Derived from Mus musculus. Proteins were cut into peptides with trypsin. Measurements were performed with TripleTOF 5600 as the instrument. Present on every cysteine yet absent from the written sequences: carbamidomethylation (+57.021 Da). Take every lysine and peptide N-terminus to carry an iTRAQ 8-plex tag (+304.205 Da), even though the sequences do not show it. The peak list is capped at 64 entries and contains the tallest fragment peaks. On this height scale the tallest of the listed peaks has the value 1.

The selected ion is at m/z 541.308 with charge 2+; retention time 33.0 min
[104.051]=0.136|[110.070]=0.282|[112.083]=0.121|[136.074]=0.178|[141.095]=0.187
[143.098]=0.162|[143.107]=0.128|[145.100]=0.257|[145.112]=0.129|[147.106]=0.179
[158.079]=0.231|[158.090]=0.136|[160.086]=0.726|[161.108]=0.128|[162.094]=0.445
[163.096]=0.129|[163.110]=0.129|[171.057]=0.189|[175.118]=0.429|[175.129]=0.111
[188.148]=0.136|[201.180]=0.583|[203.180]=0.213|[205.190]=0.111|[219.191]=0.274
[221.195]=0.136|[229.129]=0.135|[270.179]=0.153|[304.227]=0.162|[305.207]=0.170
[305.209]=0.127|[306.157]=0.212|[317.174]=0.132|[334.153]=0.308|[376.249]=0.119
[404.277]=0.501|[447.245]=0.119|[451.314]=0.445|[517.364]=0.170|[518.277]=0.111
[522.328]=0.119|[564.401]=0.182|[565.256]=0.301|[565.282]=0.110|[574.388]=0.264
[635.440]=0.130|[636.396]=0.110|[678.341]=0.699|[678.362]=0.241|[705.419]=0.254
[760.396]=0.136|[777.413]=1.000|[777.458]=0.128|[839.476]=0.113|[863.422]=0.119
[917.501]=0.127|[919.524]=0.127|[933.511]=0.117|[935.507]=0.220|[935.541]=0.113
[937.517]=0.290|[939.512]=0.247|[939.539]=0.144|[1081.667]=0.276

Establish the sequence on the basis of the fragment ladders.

Charge 2+ and m/z 541.308 put the neutral mass of the precursor at 1080.601 Da.

We read the y series from the C-terminus, starting from water plus a proton (19.018):
y1 175.118: +156.100 = R
y? 565.256: +390.138 = a gap, left open
y? 678.341: +113.085 = L/I
The last y ion falls 403.27 short of MH+, which corresponds to V with the terminal +304.21

We read the b series from the N-terminus, starting from a proton (1.007):
b1 404.277: +403.270 = V with the terminal +304.21
b2 517.364: +113.087 = L/I
b3 574.388: +57.024 = G
b4 705.419: +131.031 = M
(MH+ - H2O) less the final b ion: 358.18 = a gap, left open

From b 705.419, y 175.118 and the neutral mass: 202.08 = possibly A + M, or T + T

So far the sequence reads VLGM{202.08}R, with masses in place of the unread parts. L stands for leucine or isoleucine, which have the same mass.

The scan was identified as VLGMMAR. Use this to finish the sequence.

The gap of 202.08 is MA, calculated 202.078.
The peptide's calculated mass is 1080.609 Da.

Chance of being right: 99%
Peaks accounted for: 678.341 y6, 404.277 b1, 175.118 y1, 565.256 y5, 574.388 b3, 705.419 b4, 517.364 b2, 104.051 imm. M, 158.090 y1-NH3, 229.129 y2-NH3, 305.209 intact tag